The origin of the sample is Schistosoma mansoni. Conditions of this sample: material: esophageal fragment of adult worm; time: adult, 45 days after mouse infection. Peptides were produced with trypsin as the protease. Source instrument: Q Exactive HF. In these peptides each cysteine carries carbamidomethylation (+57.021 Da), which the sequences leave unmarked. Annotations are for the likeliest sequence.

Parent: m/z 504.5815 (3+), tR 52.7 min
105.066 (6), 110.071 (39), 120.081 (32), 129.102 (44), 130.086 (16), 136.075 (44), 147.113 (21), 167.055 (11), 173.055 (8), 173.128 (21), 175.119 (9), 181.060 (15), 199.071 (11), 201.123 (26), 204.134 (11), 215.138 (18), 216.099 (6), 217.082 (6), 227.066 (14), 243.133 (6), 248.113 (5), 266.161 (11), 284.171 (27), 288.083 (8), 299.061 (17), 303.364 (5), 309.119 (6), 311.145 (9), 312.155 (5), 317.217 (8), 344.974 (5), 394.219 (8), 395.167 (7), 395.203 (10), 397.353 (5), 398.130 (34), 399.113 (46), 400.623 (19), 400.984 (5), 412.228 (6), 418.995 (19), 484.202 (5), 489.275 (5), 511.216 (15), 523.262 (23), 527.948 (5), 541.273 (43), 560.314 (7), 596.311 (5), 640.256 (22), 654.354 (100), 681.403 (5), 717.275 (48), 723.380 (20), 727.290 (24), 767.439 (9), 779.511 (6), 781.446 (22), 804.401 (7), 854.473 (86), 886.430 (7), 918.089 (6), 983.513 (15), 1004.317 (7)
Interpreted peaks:
ion	m/z
Imm-H	110.071
y1-H2O	129.102
y1-NH3	130.086
y1	147.113
int(DG)	173.055
int(SL-CO)	173.128
int(ES-H2O)	199.071
int(SL)	201.123
int(LE-CO)	215.138
a2	216.099
int(ES)	217.082
b2-NH3	227.066
int(LE)	243.133
y2-H2O	266.161
y2	284.171
int(DGD)	288.083
y3-H2O	394.219
int(EQH)	395.167
y3-NH3	395.203
b4-H2O	398.130
b4-NH3	399.113
y3	412.228
b5-H2O	511.216
y4-H2O	523.262
y4	541.273
b6-H2O	640.256
y5	654.354
b7-H2O	727.290
y6	767.439
y7	854.473
y8	983.513
Best match: QDGDLESLLEQHK, probability 99%
PTMs: none; Formula: C63H102N18O25; Intensity explained: 65%; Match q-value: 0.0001; Source protein: Thioredoxin (Q8T9N5); Location: 9-21; Precursor neutral mass: 1510.723 Da; Residues whose order the peaks leave open: Q1-L5